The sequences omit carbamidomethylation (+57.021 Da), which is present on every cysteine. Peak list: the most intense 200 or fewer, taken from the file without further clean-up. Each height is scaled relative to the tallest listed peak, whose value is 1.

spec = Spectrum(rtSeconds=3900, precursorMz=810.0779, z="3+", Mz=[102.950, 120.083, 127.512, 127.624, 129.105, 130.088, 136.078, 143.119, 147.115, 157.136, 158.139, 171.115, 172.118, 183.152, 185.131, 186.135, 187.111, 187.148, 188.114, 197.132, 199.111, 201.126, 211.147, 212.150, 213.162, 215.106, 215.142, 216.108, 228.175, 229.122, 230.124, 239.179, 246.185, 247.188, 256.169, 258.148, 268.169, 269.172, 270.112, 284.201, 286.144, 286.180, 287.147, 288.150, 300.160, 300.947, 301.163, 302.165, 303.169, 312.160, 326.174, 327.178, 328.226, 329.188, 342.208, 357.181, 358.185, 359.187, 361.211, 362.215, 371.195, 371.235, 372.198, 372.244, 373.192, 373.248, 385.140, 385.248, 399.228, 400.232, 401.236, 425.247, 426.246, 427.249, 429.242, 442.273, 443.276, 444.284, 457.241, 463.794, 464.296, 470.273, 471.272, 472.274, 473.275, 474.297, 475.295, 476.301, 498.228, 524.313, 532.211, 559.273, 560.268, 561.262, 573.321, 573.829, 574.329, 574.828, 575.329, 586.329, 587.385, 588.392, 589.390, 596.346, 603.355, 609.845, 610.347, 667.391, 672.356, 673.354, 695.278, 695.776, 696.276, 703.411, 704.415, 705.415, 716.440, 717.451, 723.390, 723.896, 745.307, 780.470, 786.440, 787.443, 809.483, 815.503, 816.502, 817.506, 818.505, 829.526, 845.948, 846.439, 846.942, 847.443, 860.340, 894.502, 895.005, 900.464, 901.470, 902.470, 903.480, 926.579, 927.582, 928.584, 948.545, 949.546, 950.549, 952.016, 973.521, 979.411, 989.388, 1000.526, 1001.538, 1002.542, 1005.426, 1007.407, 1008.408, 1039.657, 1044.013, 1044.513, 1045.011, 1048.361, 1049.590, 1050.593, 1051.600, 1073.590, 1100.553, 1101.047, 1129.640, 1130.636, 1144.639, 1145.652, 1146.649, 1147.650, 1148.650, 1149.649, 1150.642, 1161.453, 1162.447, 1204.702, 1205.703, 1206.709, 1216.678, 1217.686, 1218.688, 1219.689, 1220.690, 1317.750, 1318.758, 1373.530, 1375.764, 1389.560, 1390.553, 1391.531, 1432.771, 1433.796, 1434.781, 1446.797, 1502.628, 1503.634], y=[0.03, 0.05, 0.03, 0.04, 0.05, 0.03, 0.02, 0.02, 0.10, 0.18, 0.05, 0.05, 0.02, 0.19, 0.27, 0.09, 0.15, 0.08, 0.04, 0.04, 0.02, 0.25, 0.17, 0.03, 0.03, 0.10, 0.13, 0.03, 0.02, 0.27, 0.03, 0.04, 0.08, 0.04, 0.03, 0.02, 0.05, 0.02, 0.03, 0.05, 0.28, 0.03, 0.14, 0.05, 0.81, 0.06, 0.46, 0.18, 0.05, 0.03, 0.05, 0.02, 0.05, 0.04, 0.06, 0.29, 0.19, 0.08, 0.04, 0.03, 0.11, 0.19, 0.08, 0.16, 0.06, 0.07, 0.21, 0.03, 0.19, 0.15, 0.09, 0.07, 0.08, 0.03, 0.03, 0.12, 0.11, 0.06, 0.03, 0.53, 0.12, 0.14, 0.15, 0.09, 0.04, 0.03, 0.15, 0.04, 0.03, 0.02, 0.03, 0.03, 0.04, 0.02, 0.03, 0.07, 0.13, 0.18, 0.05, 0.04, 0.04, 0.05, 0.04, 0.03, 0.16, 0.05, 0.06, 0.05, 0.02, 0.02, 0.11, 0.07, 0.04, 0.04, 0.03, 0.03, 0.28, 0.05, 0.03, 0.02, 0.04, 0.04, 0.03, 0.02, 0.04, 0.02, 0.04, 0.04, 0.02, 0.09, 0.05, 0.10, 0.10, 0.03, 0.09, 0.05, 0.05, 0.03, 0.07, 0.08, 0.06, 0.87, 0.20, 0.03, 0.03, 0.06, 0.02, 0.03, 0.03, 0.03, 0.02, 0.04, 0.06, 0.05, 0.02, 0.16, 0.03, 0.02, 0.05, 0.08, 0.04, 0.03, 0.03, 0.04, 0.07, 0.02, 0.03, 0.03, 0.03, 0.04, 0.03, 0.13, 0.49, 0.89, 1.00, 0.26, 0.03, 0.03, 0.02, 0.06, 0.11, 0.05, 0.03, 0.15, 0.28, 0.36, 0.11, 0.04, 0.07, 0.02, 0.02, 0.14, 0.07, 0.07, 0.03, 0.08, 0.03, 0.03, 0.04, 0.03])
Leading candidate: DLLSEYDFPGDDIPIIQGSALK with a sodium ion in place of a proton (+21.982 Da); the site is not settled
Conf.: toss-up
Fragment ions: imm F = 120.083 | y1-18 = 129.105 | y1-17 = 130.088 | imm Y = 136.078 | y1 = 147.115 | a2 = 201.126 | b2 = 229.122 | b2 isotope = 230.124 | int. DIP = 326.174 | int. DIP isotope = 327.178 | int. GSAL = 329.188 | b3 = 342.208 | b4 = 429.242 | y9(2+) = 463.794 | y9(2+) isotope = 464.296 | y5 = 475.295 | y5 isotope = 476.301 | y6-17 = 586.329 | int. PIIQGS = 596.346 | y6 = 603.355 | y7 = 716.440 | y14(2+) = 723.390 | y14(2+) isotope = 723.896 | y8 = 829.526 | y9 = 926.579 | y9 isotope = 927.582 | y9 2nd isotope = 928.584 | y10 = 1039.657 | y19(2+) = 1044.013 | y19(2+) isotope = 1044.513 | y19(2+) 2nd isotope = 1045.011 | y20(2+) = 1100.553 | y20(2+) isotope = 1101.047 | b12 = 1389.560 | b12 isotope = 1390.553

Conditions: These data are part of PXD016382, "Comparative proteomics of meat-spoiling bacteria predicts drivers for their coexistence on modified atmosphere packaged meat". The sample: material: bacterial cells; medium: meat simulation medium; time: exponential growth phase. The digestion used trypsin. Fragmentation: HCD; instrument: Q Exactive HF-X.